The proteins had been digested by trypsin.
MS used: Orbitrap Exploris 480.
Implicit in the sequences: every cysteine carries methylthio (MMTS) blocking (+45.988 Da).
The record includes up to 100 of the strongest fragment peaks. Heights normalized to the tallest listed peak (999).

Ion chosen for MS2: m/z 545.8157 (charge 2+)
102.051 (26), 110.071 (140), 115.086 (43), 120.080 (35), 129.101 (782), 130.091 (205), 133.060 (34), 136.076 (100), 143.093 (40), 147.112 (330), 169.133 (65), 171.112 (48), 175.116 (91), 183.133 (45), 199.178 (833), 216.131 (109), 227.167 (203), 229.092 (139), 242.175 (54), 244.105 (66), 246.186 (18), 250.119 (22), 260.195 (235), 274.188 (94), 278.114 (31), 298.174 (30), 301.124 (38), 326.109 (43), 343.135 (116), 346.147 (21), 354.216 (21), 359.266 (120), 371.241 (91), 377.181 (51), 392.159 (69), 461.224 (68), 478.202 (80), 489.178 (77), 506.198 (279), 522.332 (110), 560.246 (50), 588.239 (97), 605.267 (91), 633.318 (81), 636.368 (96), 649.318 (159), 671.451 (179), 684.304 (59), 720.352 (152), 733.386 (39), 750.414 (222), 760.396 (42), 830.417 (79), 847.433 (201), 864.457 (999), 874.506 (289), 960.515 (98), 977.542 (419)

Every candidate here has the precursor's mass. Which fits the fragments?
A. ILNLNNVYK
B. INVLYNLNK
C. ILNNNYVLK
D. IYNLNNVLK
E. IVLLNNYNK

ILNNNYVLK (C). A count of matched b and y ions gives 4 for A, 2 for B, 8 for C, 4 for D and 2 for E.

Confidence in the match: confident, 99%
Identified fragments: {"147.112": "y(1)", "260.195": "y(2)", "359.266": "y(3)", "522.332": "y(4)", "636.368": "y(5)", "750.414": "y(6)", "864.457": "y(7)", "977.542": "y(8)", "129.101": "y(1)-18", "733.386": "y(6)-17", "847.433": "y(7)-17", "960.515": "y(8)-17", "199.178": "a(2)", "229.092": "NN internal", "250.119": "NY-28 internal", "278.114": "NY internal", "343.135": "NNN internal", "377.181": "NYV internal", "392.159": "NNY internal", "506.198": "NNNY internal", "136.076": "Y immonium"}